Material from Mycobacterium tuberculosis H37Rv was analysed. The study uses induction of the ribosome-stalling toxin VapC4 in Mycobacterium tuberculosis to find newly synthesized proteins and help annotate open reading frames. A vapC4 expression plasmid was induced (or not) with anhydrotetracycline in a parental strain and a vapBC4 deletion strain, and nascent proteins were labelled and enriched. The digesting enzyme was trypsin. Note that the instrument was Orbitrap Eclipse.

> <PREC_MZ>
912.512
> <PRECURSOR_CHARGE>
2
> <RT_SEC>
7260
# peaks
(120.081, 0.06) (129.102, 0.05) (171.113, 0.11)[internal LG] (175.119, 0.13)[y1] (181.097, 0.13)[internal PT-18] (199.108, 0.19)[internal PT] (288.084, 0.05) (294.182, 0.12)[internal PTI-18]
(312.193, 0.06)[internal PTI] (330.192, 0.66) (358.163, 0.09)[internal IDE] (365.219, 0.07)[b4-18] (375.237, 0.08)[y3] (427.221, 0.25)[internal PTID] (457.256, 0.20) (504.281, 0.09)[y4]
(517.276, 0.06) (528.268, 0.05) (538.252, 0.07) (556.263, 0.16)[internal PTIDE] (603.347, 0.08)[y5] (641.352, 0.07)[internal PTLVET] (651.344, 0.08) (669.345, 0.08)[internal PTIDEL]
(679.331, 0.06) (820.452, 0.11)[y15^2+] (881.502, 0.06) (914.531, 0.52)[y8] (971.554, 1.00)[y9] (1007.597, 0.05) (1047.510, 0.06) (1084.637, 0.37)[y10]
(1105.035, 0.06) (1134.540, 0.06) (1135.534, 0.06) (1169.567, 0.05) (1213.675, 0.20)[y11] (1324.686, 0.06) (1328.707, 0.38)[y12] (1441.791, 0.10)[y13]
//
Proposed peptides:
  IAPTIDELGPTLVETVR (high, 99%)
Modifications: none; Formula: C81H138N20O27; Monoisotopic mass: 1823.0040 Da; Intensity explained: 71%; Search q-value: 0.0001; Source protein: Uncharacterized protein Rv2082 (Rv2082, Q10690); Location: 615-631; Measured neutral mass: 1823.009 Da; Residues whose order the peaks leave open: I1-A2, P3-T4, P10-L12, T15-V16